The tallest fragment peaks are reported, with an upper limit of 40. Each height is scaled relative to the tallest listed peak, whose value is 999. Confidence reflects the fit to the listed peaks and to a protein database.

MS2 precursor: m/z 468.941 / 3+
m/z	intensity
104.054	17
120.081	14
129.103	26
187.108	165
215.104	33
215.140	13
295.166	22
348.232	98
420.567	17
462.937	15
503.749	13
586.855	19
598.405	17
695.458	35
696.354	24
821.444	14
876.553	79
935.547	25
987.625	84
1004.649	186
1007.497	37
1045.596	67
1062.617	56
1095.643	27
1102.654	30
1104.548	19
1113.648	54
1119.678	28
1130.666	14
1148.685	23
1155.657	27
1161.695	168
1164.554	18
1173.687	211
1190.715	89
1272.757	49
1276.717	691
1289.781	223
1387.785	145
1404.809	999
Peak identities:
mz,ion
1004.65,y7
1119.68,y8
1190.72,y9
1289.78,y10
215.10,b2
1095.64,b9
129.10,y1-H2O
987.63,y7-NH3
1102.65,y8-NH3
1173.69,y9-NH3
586.86,y9-H2O 2+
1272.76,y10-NH3
187.11,a2
462.94,precursor-H2O 3+
1404.81,precursor
Suggested sequence: DVADLRRLRYK, very strong
Modified residues: none | Formula: C61H105N21O17 | Theoretical neutral mass: 1403.7997 Da | Matched intensity: 56% | Cleavages seen: 5 of 10 | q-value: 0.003 | Source protein: Methionine synthase (MTR, Q99707) | Residues: 1159-1169

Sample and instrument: Species: Homo sapiens. Recorded for this sample: extract: MHC class I immunoprecipitated peptides. No protease digestion was performed before the peptides were measured. The spectra were recorded on orbitrap.